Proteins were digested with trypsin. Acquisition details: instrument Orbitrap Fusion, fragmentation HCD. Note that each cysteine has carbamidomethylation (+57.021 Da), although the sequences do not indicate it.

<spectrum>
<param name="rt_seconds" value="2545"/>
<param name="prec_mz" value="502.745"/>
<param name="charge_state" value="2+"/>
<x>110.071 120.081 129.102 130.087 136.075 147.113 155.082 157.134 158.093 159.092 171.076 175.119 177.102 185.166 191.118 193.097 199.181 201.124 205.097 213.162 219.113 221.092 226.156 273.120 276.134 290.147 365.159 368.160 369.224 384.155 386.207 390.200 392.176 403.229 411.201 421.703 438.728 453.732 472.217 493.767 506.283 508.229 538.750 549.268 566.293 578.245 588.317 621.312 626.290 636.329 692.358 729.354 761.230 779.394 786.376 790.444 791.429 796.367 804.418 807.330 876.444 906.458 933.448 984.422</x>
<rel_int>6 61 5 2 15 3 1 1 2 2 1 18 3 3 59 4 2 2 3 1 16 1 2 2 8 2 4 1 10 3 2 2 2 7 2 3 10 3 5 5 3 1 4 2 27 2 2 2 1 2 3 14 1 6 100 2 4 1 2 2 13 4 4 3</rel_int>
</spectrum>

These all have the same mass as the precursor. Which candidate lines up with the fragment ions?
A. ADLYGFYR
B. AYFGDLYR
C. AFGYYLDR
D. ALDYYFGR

C, namely AFGYYLDR. Matching the b and y ions to the spectrum gives 2 for A, 3 for B, 9 for C and 3 for D.

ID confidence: 99%
Fragment annotation:
| m/z | ion |
|---|---|
| 786.38 | y6 |
| 120.08 | imm. F |
| 191.12 | a2 |
| 566.29 | y4 |
| 175.12 | y1 |
| 219.11 | b2 |
| 136.08 | imm. Y |
| 729.35 | y5 |
| 276.13 | b3 |
| 403.23 | y3 |
| 193.10 | int(GY-CO) |
| 933.45 | y7 |
| 205.10 | int(FG) |
| 384.16 | int(GYY) |
| 177.10 | int(FG-CO) |
| 290.15 | y2 |
| 386.21 | y3-NH3 |
| 273.12 | y2-NH3 |
| 549.27 | y4-NH3 |
| 158.09 | y1-NH3 |
| 221.09 | int(GY) |
| 368.16 | int(FGY) |